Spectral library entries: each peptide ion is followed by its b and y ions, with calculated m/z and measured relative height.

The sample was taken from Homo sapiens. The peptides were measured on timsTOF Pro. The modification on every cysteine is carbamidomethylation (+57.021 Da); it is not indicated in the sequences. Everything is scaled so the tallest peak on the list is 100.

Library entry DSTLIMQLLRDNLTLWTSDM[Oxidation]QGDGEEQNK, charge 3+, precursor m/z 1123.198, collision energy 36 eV
261.156 / 74 [y2]
389.214 / 47 [y3]
518.257 / 7 [y4]
530.282 / 58 [b5]
661.323 / 47 [b6]
704.321 / 22 [y6]
727.789 / 42 [y13^2]
757.406 / 58 [b13^2]
807.930 / 56 [b14^2]
819.348 / 53 [y7]
820.828 / 78 [y14^2]
864.472 / 41 [b15^2]
876.369 / 86 [y8]
877.370 / 100 [y15^2]
957.511 / 75 [b16^2]
1004.428 / 33 [y9]
1008.035 / 47 [b17^2]
1151.463 / 37 [y10]
1246.612 / 61 [b21^2]
1266.490 / 20 [y11]
1275.122 / 17 [b22^2]
1353.522 / 6 [y12]
1513.804 / 30 [b13]
1640.649 / 6 [y14]

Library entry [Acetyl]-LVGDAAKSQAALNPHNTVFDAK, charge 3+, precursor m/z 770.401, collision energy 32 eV
641.344 / 8 [b13^2]
763.392 / 68 [y14^2]
794.404 / 46 [y7]
815.421 / 38 [b16^2]
865.945 / 38 [b17^2]
1028.516 / 100 [y9]
1077.551 / 84 [y21^2]

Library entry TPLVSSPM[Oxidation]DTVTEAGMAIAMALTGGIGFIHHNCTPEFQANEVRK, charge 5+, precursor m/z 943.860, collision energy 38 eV
312.192 / 88 [b3]
402.282 / 67 [y3]
585.324 / 40 [b6]
682.377 / 100 [b7]
829.412 / 69 [b8]
865.407 / 95 [y14^2]
944.439 / 28 [b9]
1045.487 / 41 [b10]
1092.524 / 95 [y18^2]
1144.555 / 17 [b11]
1206.087 / 84 [y21^2]
1256.611 / 64 [y22^2]
1414.192 / 79 [y25^2]

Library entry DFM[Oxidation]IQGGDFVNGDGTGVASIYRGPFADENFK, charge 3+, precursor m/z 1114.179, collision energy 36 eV
410.138 / 73 [b3]
523.222 / 100 [b4]
651.281 / 51 [b5]
652.294 / 43 [y5]
1126.487 / 46 [b10]

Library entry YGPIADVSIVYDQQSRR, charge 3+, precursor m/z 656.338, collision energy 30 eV
221.092 / 59 [b2]
318.145 / 57 [b3]
418.252 / 50 [y3]
502.266 / 29 [b5]
617.293 / 54 [b6]
626.326 / 26 [y10^2]
675.860 / 68 [y11^2]
733.373 / 45 [y12^2]
768.892 / 61 [y13^2]
825.434 / 57 [y14^2]
873.960 / 31 [y15^2]
902.471 / 100 [y16^2]

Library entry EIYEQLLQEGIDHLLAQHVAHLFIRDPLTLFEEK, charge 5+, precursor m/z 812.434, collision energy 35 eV
276.155 / 87 [y2]
406.197 / 65 [b3]
535.240 / 78 [b4]
663.298 / 66 [b5]
776.383 / 100 [b6]
915.001 / 82 [y15^2]
1314.226 / 84 [y22^2]

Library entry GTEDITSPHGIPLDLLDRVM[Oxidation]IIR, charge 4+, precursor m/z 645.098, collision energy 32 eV
288.119 / 26 [b3]
516.230 / 46 [b5]
516.305 / 37 [y8^2]
572.847 / 33 [y9^2]
603.293 / 28 [b12^2]
630.361 / 40 [y10^2]
735.429 / 100 [y12^2]
889.011 / 37 [y15^2]
937.538 / 33 [y16^2]
981.054 / 31 [y17^2]

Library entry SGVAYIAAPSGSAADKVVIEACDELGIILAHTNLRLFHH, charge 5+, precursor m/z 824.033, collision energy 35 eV
315.166 / 100 [b4]
591.314 / 42 [b6]
662.351 / 89 [b7]
733.388 / 89 [b8]
736.418 / 64 [y12^2]
821.470 / 54 [y14^2]
878.012 / 15 [y15^2]
942.534 / 66 [y16^2]
1037.564 / 15 [y8]

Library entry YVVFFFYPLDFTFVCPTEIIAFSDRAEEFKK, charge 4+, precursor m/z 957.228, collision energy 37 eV
362.207 / 100 [b3]
509.276 / 7 [b4]
966.476 / 41 [b7]
1021.007 / 56 [y17^2]
1070.541 / 62 [y18^2]
1144.075 / 87 [y19^2]

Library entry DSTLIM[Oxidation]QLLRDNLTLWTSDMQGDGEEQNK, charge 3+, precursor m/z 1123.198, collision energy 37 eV
261.156 / 40 [y2]
389.214 / 33 [y3]
518.257 / 94 [y4]
530.282 / 60 [b5]
647.299 / 48 [y5]
677.317 / 48 [b6]
704.321 / 48 [y6]
708.861 / 41 [b12^2]
765.403 / 64 [b13^2]
805.376 / 63 [b7]
812.831 / 81 [y14^2]
815.927 / 100 [b14^2]
819.348 / 48 [y7]
872.469 / 40 [b15^2]
876.369 / 39 [y8]
918.460 / 77 [b8]
919.897 / 45 [y16^2]
965.509 / 37 [b16^2]
976.439 / 73 [y17^2]
1004.428 / 32 [y9]
1016.033 / 92 [b17^2]
1135.468 / 6 [y10]
1182.582 / 45 [b20^2]
1246.612 / 48 [b21^2]
1250.495 / 9 [y11]
1282.108 / 47 [y22^2]
1302.672 / 39 [b11]

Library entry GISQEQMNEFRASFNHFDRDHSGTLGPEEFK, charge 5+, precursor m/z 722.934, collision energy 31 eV
258.145 / 62 [b3]
294.181 / 91 [y2]
515.246 / 78 [b5]
649.319 / 44 [y5]
706.341 / 100 [y6]
794.374 / 69 [y14^2]
819.425 / 41 [y7]
867.908 / 60 [y15^2]
977.494 / 16 [y9]
1069.971 / 45 [b18^2]

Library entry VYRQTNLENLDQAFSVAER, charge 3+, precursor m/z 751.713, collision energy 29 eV
354.687 / 55 [y6^2]
375.199 / 65 [y3]
438.240 / 37 [b7^2]
474.267 / 36 [y4]
502.762 / 94 [b8^2]
547.299 / 14 [b4]
559.783 / 93 [b9^2]
561.299 / 53 [y5]
568.291 / 62 [y10^2]
616.325 / 46 [b10^2]
625.312 / 69 [y11^2]
673.839 / 64 [b11^2]
708.367 / 75 [y6]
737.868 / 35 [b12^2]
746.376 / 43 [y13^2]
762.389 / 35 [b6]
773.386 / 57 [b13^2]
779.405 / 28 [y7]
803.397 / 55 [y14^2]
846.921 / 63 [b14^2]
875.473 / 36 [b7]
890.437 / 21 [b15^2]
907.463 / 100 [y8]
1004.516 / 39 [b8]
1022.490 / 26 [y9]
1077.532 / 28 [y18^2]
1118.559 / 15 [b9]
1135.574 / 10 [y10]
1249.617 / 32 [y11]

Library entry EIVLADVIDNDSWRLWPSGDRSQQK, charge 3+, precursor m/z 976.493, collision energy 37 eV
342.202 / 100 [b3]
455.286 / 35 [b4]
501.752 / 56 [y9^2]
526.324 / 67 [b5]
594.791 / 23 [y10^2]
641.350 / 20 [b6]
729.384 / 5 [y12^2]
740.419 / 23 [b7]
865.940 / 46 [y14^2]
923.453 / 15 [y15^2]
963.491 / 39 [b16^2]
968.530 / 18 [b9]
980.475 / 48 [y16^2]
1002.496 / 16 [y9]
1037.988 / 20 [y17^2]
1094.530 / 18 [y18^2]
1144.064 / 37 [y19^2]
1201.578 / 22 [y20^2]
1237.096 / 24 [y21^2]
1293.638 / 30 [y22^2]
1343.173 / 25 [y23^2]

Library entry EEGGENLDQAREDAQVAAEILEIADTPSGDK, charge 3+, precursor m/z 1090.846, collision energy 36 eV
502.178 / 33 [b5]
503.246 / 100 [y5]
604.294 / 44 [y6]
719.321 / 32 [y7]
790.358 / 18 [y8]
821.851 / 63 [b15^2]
871.385 / 43 [b16^2]
903.442 / 28 [y9]
914.470 / 41 [y18^2]
1006.943 / 49 [b19^2]
1032.484 / 9 [y10]
1036.505 / 30 [y20^2]
1063.485 / 33 [b20^2]
1120.027 / 18 [b21^2]
1145.568 / 25 [y11]
1184.549 / 43 [b22^2]
1276.609 / 28 [b24^2]
1458.732 / 32 [y14]